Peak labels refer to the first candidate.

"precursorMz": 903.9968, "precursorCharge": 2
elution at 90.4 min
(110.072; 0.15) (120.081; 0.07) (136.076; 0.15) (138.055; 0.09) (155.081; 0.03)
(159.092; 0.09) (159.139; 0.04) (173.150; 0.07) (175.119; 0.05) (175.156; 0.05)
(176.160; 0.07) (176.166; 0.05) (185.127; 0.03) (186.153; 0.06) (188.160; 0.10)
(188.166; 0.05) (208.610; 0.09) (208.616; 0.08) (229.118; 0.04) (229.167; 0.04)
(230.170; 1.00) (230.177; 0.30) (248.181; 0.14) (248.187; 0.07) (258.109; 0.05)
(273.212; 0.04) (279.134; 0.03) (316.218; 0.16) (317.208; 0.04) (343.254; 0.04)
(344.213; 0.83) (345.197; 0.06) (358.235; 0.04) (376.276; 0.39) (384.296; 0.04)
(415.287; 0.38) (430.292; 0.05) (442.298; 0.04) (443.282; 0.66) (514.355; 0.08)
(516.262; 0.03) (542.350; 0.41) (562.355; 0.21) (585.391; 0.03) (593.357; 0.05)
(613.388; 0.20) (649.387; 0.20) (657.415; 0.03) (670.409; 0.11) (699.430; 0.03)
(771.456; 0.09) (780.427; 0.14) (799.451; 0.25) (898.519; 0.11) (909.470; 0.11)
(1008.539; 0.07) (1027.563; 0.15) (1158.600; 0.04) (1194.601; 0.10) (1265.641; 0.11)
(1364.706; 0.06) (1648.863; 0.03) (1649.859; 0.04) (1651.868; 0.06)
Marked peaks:
376.276  y1
562.355  y2
649.387  y3
780.427  y4
909.470  y5
1008.539  y6
1194.601  y8
1265.641  y9
1364.706  y10
344.213  b1
443.282  b2
542.350  b3
613.388  b4
670.409  b5
799.451  b6
898.519  b7
1027.563  b8
1158.600  b9
316.218  a1
415.287  a2
514.355  a3
585.391  a4
771.456  a6
229.118  internal EV
258.109  internal AGE
159.092  W immonium
230.170  cleaved tag
Peptide call: [TMT6plex]-NVVAGEVEMSWK[TMT6plex] [99%]
Elemental formula: C75[13C]8H133N17[15N]2O23S
Explained intensity: 71%
Cleavages seen: 11 of 11
Organism: Homo sapiens
Precursor neutral mass: 1805.979 Da
Residues whose order the peaks leave open: none

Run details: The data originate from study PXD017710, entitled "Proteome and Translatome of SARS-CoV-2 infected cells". Sample: Homo sapiens. Sample details: run type: fraction series; material: cells; fraction: 5. Digestion was done with trypsin. For these measurements the instrument was Q Exactive HF and fragmentation was done by HCD.